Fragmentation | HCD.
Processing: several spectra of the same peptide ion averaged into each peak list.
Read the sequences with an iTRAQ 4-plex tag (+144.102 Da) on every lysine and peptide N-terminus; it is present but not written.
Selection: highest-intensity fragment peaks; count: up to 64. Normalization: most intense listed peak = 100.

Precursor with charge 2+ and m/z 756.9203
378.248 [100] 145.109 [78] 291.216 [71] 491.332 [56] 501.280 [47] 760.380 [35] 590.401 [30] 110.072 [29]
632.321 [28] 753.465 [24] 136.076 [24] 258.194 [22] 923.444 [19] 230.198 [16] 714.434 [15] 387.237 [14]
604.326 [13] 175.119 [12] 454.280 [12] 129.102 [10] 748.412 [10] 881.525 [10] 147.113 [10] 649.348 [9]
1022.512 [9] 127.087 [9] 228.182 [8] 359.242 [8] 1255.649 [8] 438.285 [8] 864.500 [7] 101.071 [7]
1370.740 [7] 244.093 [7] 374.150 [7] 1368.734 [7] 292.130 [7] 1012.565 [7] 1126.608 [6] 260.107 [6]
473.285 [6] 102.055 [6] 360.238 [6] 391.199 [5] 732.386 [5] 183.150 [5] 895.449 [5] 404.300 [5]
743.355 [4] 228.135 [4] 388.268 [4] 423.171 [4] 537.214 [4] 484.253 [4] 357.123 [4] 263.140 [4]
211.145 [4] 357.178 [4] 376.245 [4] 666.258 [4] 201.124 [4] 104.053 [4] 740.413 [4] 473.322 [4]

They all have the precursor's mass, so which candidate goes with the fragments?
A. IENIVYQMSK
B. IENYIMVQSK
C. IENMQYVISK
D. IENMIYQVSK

C. Totals of matched b and y ions: 8 for A, 8 for B, 16 for C and 10 for D.

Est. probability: 0.99
Labelled peaks: 378.248 y2, 145.109 tag ion, 291.216 y1, 491.332 y3, 501.280 b3, 760.380 b5, 590.401 y4, 632.321 b4, 753.465 y5, 136.076 imm. Y, 258.194 b1, 923.444 b6, 230.198 a1, 387.237 b2, 604.326 a4, 748.412 prec-NH3^2+, 881.525 y6, 1022.512 b7, 359.242 a2, 1255.649 y9, 864.500 y6-NH3, 101.071 imm. Q, 244.093 int(EN), 374.150 int(NMQ), 292.130 int(QY), 1012.565 y7, 1126.608 y8, 260.107 int(MQ), 473.285 a3, 102.055 imm. E, 360.238 y2-H2O, 391.199 int(QYV), 732.386 a5, 895.449 a6, 743.355 b5-NH3, 423.171 int(MQY), 537.214 int(NMQY), 484.253 b3-NH3, 263.140 int(YV), 201.124 int(IS), 104.053 imm. M, 473.322 y3-H2O